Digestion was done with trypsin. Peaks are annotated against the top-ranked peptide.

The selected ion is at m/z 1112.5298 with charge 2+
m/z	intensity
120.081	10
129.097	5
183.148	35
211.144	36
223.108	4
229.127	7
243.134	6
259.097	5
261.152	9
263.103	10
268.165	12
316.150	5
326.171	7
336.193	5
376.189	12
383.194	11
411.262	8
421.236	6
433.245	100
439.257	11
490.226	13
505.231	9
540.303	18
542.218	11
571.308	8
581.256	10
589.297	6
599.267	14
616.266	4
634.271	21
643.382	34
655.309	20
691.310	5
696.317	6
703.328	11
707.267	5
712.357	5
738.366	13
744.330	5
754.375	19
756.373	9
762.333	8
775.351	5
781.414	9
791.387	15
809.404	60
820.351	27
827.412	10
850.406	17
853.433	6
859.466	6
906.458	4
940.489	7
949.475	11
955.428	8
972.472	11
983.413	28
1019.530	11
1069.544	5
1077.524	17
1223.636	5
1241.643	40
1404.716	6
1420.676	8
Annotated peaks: 120.081 = Imm-F; 223.108 = y2; 263.103 = b2; 268.165 = internal PLG; 316.150 = internal VSE; 336.193 = y3; 376.189 = b3; 383.194 = internal PEGV; 433.245 = y4; 505.231 = b4; 599.267 = internal PEGVSE; 616.266 = b5-H2O; 634.271 = b5; 643.382 = y6; 820.351 = b6; 859.466 = y8; 983.413 = b7; 1223.636 = y12-H2O; 1241.643 = y12; 1404.716 = y13
Candidates, best first:
#1 DFIEEWYPEGVSEPLPLGF (0.99)
Mass error: +1.7 ppm
Explained intensity: 42%
Bond coverage: 11 of 18
Cleavage: one end was not made by the enzyme
Order not fixed by the main ion series: D1-F2, P8-V11, S12-E13, P14-L15, G18-F19